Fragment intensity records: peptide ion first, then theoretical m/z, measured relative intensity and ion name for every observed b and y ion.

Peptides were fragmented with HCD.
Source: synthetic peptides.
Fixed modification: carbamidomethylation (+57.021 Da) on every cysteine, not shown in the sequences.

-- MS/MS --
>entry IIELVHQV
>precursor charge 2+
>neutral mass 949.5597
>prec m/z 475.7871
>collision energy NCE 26
mass/charge | Height | Annotation
118.086 | 0.10 | y1
227.175 | 0.33 | b2
356.218 | 0.06 | b3
383.204 | 0.28 | y3
417.248 | 0.07 | b7(2+)
419.245 | 0.08 | y7(2+)
482.272 | 0.09 | y4
595.356 | 0.16 | y5
724.399 | 1.00 | y6
837.483 | 0.22 | y7

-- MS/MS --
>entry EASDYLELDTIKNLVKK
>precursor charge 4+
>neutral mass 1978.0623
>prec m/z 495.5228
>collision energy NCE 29
mass/charge | Height | Annotation
147.113 | 0.12 | y1
201.087 | 0.04 | b2
275.208 | 0.07 | y2
353.557 | 0.02 | y9(3+)
365.253 | 0.02 | y6(2+)
374.276 | 0.02 | y3
391.252 | 0.07 | y10(3+)
403.146 | 0.06 | b4
421.795 | 0.03 | y7(2+)
434.266 | 0.04 | y11(3+)
471.961 | 0.21 | y12(3+)
526.315 | 0.16 | y13(3+)
529.832 | 0.34 | y9(2+)
564.657 | 0.02 | y14(3+)
566.209 | 0.17 | b5
586.374 | 0.60 | y10(2+)
593.668 | 0.04 | y15(3+)
601.403 | 0.03 | y5
617.347 | 0.02 | y16(3+)
650.895 | 1.00 | y11(2+)
679.293 | 0.03 | b6
707.437 | 0.30 | y12(2+)
729.498 | 0.04 | y6
788.969 | 0.10 | y13(2+)
808.336 | 0.01 | b7
842.582 | 0.01 | y7
846.483 | 0.03 | y14(2+)

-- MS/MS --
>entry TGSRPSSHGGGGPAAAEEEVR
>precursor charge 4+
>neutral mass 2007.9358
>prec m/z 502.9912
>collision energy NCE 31
mass/charge | Height | Annotation
159.076 | 0.01 | b2
175.119 | 0.12 | y1
274.187 | 0.17 | y2
331.161 | 0.01 | y5(2+)
366.680 | 0.02 | y6(2+)
402.210 | 0.03 | b4
403.230 | 0.14 | y3
405.696 | 0.02 | b8(2+)
434.207 | 0.02 | b9(2+)
462.718 | 0.02 | b10(2+)
491.228 | 0.06 | b11(2+)
493.231 | 0.01 | b17(3+)
519.739 | 0.96 | b12(2+)
532.273 | 0.40 | y4
568.266 | 0.15 | b13(2+)
603.784 | 1.00 | b14(2+)
639.303 | 0.43 | b15(2+)
661.315 | 0.43 | y5
674.821 | 0.11 | b16(2+)
732.352 | 0.23 | y6
739.343 | 0.03 | b17(2+)
803.389 | 0.08 | y7
810.385 | 0.04 | b8
874.427 | 0.02 | y8
1038.471 | 0.05 | b12

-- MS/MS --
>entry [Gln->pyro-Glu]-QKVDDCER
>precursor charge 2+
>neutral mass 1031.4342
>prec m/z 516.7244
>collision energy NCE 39
mass/charge | Height | Annotation
175.119 | 0.33 | y1
240.134 | 0.74 | b2
304.162 | 0.07 | y2
339.203 | 0.24 | b3
454.230 | 0.04 | b4
464.192 | 0.49 | y3
579.219 | 0.53 | y4
694.246 | 1.00 | y5
793.315 | 0.57 | y6

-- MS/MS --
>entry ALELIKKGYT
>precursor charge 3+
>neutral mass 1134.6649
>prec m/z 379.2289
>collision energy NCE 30
mass/charge | Height | Annotation
120.066 | 0.66 | y1
185.128 | 0.34 | b2
283.129 | 0.08 | y2
298.674 | 0.03 | y5(2+)
314.171 | 0.10 | b3
355.216 | 0.19 | y6(2+)
411.758 | 0.66 | y7(2+)
468.245 | 0.73 | y4
476.279 | 0.66 | y8(2+)
532.821 | 0.62 | y9(2+)
596.340 | 1.00 | y5
709.424 | 0.79 | y6
822.508 | 0.49 | y7
951.551 | 0.16 | y8

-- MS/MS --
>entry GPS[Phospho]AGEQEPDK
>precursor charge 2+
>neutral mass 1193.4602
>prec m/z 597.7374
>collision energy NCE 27
mass/charge | Height | Annotation
147.113 | 0.08 | y1
155.081 | 0.15 | b2
262.140 | 0.04 | y2
322.080 | 0.26 | b3
359.193 | 0.59 | y3
373.172 | 0.01 | y6(2+)
393.117 | 0.03 | b4
401.682 | 0.03 | y7(2+)
437.201 | 0.02 | y8(2+)
450.138 | 0.04 | b5
488.235 | 0.16 | y4
569.227 | 0.17 | y10(2+)
579.181 | 0.05 | b6
616.294 | 0.21 | y5
707.240 | 0.03 | b7
745.336 | 0.23 | y6
802.358 | 1.00 | y7
836.282 | 0.09 | b8
873.395 | 0.40 | y8
933.335 | 0.02 | b9
1040.393 | 0.16 | y9
1048.362 | 0.04 | b10

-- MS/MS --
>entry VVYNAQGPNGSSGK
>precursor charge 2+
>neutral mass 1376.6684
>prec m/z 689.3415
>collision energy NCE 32
mass/charge | Height | Annotation
147.113 | 0.02 | y1
199.144 | 0.44 | b2
204.134 | 0.05 | y2
291.166 | 0.11 | y3
362.207 | 0.07 | b3
378.198 | 0.06 | y4
416.201 | 0.01 | y9(2+)
435.220 | 0.13 | y5
451.720 | 0.02 | y10(2+)
476.250 | 0.04 | b4
547.287 | 0.11 | b5
549.263 | 0.04 | y6
590.273 | 0.03 | y12(2+)
646.315 | 0.30 | y7
675.346 | 0.02 | b6
703.337 | 1.00 | y8
831.396 | 0.21 | y9
902.433 | 0.43 | y10
1016.476 | 0.34 | y11
1179.539 | 0.39 | y12
1278.607 | 0.02 | y13

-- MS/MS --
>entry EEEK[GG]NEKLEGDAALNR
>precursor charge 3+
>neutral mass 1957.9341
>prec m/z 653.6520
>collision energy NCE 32
mass/charge | Height | Annotation
175.119 | 0.07 | y1
259.092 | 0.07 | b2
289.162 | 0.07 | y2
388.135 | 0.01 | b3
402.246 | 0.14 | y3
473.283 | 0.22 | y4
501.230 | 0.03 | b7(2+)
544.320 | 0.48 | y5
622.294 | 0.01 | b9(2+)
630.273 | 0.03 | b4
659.347 | 0.20 | y6
708.318 | 0.01 | b11(2+)
716.369 | 1.00 | y7
786.410 | 0.06 | y13(2+)
845.411 | 0.74 | y8
850.932 | 0.07 | y14(2+)
915.453 | 0.02 | y15(2+)
958.495 | 0.29 | y9
1001.453 | 0.05 | b7
1114.537 | 0.02 | b8

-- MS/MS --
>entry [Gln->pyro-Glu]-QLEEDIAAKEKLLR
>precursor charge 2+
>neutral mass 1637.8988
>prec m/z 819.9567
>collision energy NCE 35
mass/charge | Height | Annotation
175.119 | 0.31 | y1
225.123 | 0.26 | b2
288.203 | 0.09 | y2
354.166 | 0.44 | b3
401.287 | 0.12 | y3
429.282 | 0.08 | y7(2+)
464.801 | 0.15 | y8(2+)
483.209 | 0.15 | b4
521.343 | 0.27 | y9(2+)
529.382 | 0.28 | y4
578.856 | 0.11 | y10(2+)
598.235 | 0.45 | b5
643.377 | 0.09 | y11(2+)
658.425 | 0.34 | y5
707.899 | 0.04 | y12(2+)
711.320 | 0.09 | b6
782.357 | 0.04 | b7
786.520 | 0.36 | y6
857.557 | 0.66 | y7
928.594 | 1.00 | y8
1041.678 | 0.20 | y9
1110.531 | 0.02 | b10
1156.705 | 0.24 | y10
1285.747 | 0.07 | y11

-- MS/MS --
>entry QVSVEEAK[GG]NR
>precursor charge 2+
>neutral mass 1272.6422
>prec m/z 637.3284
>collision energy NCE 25
mass/charge | Height | Annotation
175.119 | 0.04 | y1
228.134 | 0.23 | b2
289.162 | 0.10 | y2
315.166 | 0.05 | b3
414.235 | 0.05 | b4
480.249 | 0.07 | y7(2+)
523.765 | 0.17 | y8(2+)
531.300 | 0.12 | y3
573.299 | 0.04 | y9(2+)
602.337 | 0.23 | y4
731.379 | 0.33 | y5
860.422 | 0.58 | y6
959.490 | 0.15 | y7
1046.522 | 1.00 | y8
1145.591 | 0.03 | y9

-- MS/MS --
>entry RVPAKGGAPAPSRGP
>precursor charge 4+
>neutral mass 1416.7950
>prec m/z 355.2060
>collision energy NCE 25
mass/charge | Height | Annotation
173.092 | 0.01 | y2
208.616 | 0.05 | y4(2+)
256.177 | 0.22 | b2
257.143 | 0.45 | y5(2+)
276.684 | 0.01 | b5(2+)
329.193 | 0.02 | y3
333.706 | 0.02 | b7(2+)
341.188 | 0.04 | y7(2+)
353.230 | 0.02 | b3
369.224 | 1.00 | b8(2+)
416.225 | 0.47 | y4
417.751 | 0.31 | b9(2+)
424.267 | 0.12 | b4
453.269 | 0.12 | b10(2+)
501.796 | 0.02 | b11(2+)
513.278 | 0.81 | y5
552.362 | 0.04 | b5
584.315 | 0.03 | y6
737.442 | 0.02 | b8

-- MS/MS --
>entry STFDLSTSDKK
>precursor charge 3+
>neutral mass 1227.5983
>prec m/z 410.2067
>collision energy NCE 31
mass/charge | Height | Annotation
138.108 | 0.03 | y2(2+)
147.113 | 0.20 | y1
189.087 | 0.51 | b2
239.137 | 0.02 | y4(2+)
275.208 | 0.63 | y2
289.661 | 0.04 | y5(2+)
333.177 | 0.05 | y6(2+)
389.719 | 0.09 | y7(2+)
390.235 | 0.15 | y3
447.232 | 0.11 | y8(2+)
451.182 | 0.10 | b4
477.267 | 0.37 | y4
520.767 | 0.15 | y9(2+)
571.290 | 0.02 | y10(2+)
578.314 | 0.48 | y5
665.346 | 1.00 | y6
778.430 | 0.51 | y7
893.457 | 0.53 | y8

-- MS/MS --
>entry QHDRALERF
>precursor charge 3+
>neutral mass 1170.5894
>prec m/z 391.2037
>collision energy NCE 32
mass/charge | Height | Annotation
166.086 | 0.10 | y1
266.125 | 0.01 | b2
322.187 | 0.15 | y2
396.230 | 0.52 | y6(2+)
425.712 | 0.04 | b7(2+)
451.230 | 0.48 | y3
453.743 | 1.00 | y7(2+)
503.762 | 0.03 | b8(2+)
522.273 | 0.48 | y8(2+)
564.314 | 0.27 | y4
635.351 | 0.30 | y5

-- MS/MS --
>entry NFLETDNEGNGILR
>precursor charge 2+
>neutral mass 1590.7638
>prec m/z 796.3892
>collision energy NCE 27
mass/charge | Height | Annotation
175.119 | 0.14 | y1
262.119 | 0.75 | b2
288.203 | 0.13 | y2
375.203 | 0.64 | b3
458.309 | 0.08 | y4
504.245 | 0.12 | b4
572.352 | 0.06 | y5
629.373 | 0.25 | y6
665.833 | 0.07 | y12(2+)
739.368 | 0.07 | y13(2+)
758.416 | 0.13 | y7
872.458 | 0.28 | y8
987.485 | 0.36 | y9
1088.533 | 0.89 | y10
1217.576 | 1.00 | y11
1330.660 | 0.44 | y12